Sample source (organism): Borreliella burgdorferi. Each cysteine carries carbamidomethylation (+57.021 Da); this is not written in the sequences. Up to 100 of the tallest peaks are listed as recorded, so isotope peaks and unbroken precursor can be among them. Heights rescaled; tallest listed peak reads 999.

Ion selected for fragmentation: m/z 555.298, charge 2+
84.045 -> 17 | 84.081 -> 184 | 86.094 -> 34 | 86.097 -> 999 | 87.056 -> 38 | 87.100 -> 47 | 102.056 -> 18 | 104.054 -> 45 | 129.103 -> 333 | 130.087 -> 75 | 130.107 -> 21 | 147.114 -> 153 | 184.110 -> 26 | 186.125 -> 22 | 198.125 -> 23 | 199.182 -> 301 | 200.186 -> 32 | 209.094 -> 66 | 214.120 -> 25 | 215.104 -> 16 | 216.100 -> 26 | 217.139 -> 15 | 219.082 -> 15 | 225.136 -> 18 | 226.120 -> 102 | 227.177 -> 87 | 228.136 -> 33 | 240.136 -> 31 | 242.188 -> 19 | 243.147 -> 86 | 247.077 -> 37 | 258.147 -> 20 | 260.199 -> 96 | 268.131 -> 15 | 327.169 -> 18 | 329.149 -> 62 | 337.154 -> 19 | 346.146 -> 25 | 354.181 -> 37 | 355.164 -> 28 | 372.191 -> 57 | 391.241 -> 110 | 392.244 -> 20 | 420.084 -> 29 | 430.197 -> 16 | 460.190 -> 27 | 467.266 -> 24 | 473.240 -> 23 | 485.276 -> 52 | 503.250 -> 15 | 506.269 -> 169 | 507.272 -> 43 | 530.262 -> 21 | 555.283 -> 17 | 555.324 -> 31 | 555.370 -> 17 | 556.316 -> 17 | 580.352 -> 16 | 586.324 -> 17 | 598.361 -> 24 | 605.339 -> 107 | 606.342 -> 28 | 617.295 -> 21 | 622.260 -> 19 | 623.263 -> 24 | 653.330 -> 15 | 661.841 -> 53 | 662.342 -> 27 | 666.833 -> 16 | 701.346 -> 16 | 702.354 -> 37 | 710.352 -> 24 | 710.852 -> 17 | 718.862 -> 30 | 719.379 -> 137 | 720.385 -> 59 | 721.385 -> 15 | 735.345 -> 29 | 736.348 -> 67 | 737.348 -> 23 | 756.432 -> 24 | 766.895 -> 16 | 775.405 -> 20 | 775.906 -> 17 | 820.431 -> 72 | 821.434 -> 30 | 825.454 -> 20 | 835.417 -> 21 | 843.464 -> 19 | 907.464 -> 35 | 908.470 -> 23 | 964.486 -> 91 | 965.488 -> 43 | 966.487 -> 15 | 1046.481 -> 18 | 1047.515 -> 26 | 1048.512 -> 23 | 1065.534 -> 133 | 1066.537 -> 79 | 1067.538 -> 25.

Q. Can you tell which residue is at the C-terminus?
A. The residue is lysine (K).

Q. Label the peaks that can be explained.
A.
y1	147.114
b2	243.147
b4	485.276
b5	598.361
y1-H2O	129.103
y1-NH3	130.087
y8-NH3	964.486
b2-H2O	225.136
b2-NH3	226.120
b4-H2O	467.266
b5-H2O	580.352
immonium E-H2O	84.045
immonium K-NH3	84.081
immonium L/I	86.097
immonium N	87.056
immonium E	102.056
immonium L/I 13C	87.100
y1-H2O 13C	130.107
y8-NH3 13C	965.488
y8-NH3 13C2	966.487

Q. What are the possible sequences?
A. KNIEIIT(+79.97)AK - high

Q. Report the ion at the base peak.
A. Ion immonium L/I is the peak at m/z 86.097: the immonium ion of leucine or isoleucine.

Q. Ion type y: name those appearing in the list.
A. y1.

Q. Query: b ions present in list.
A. b2, b4 and b5.

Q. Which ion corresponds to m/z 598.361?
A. Ion b5 is the peak at m/z 598.361: the first 5 residues (KNIEI), charge 1+.